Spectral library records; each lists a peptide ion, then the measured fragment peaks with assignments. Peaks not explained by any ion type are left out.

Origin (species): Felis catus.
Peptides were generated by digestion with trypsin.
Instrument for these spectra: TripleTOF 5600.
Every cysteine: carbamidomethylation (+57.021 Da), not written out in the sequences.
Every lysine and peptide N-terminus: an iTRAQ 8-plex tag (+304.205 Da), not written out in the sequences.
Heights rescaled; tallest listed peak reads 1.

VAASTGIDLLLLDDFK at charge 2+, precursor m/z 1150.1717
mz:404.284; relInt:1.000; id:b1+
mz:451.320; relInt:0.573; id:y1+
mz:475.324; relInt:0.381; id:b2+
mz:598.389; relInt:0.652; id:y2+
mz:615.386; relInt:0.269; id:b4-H2O+
mz:713.418; relInt:0.516; id:y3+
mz:828.431; relInt:0.458; id:y4+
mz:904.535; relInt:0.324; id:b7+
mz:1019.583; relInt:0.597; id:b8+
mz:1054.608; relInt:0.306; id:y6+
mz:1132.654; relInt:0.496; id:b9+
mz:1280.755; relInt:0.457; id:y8+
Estimated confidence: 99%

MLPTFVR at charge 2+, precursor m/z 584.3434
mz:158.094; relInt:0.045; id:y1-NH3+
mz:175.120; relInt:0.239; id:y1+
mz:257.162; relInt:0.057; id:y2-NH3+
mz:305.210; relInt:0.078; id:intact tag
mz:404.227; relInt:0.053; id:y3-NH3+
mz:408.253; relInt:0.050; id:a1+
mz:436.251; relInt:0.386; id:b1+
mz:521.340; relInt:0.062; id:a2+
mz:549.334; relInt:0.199; id:b2+
mz:602.326; relInt:0.122; id:y5-NH3+
mz:619.352; relInt:0.316; id:y5+
mz:732.435; relInt:0.239; id:y6+
mz:747.430; relInt:0.051; id:b4+
mz:894.502; relInt:0.049; id:b5+
mz:1167.683; relInt:1.000; id:precursor+
Estimated confidence: 99%

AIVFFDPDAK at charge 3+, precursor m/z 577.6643
mz:263.103; relInt:0.069; id:int FD
mz:305.210; relInt:0.177; id:intact tag
mz:348.256; relInt:0.092; id:a1+
mz:376.248; relInt:0.988; id:b1+
mz:451.312; relInt:0.447; id:y1+
mz:461.336; relInt:0.175; id:a2+
mz:489.333; relInt:1.000; id:b2+
mz:522.350; relInt:0.388; id:y2+
mz:560.407; relInt:0.085; id:a3+
mz:588.397; relInt:0.671; id:b3+
mz:637.373; relInt:0.246; id:y3+
mz:707.469; relInt:0.082; id:a4+
mz:734.431; relInt:0.090; id:y4+
mz:735.474; relInt:0.132; id:b4+
Estimated confidence: 99%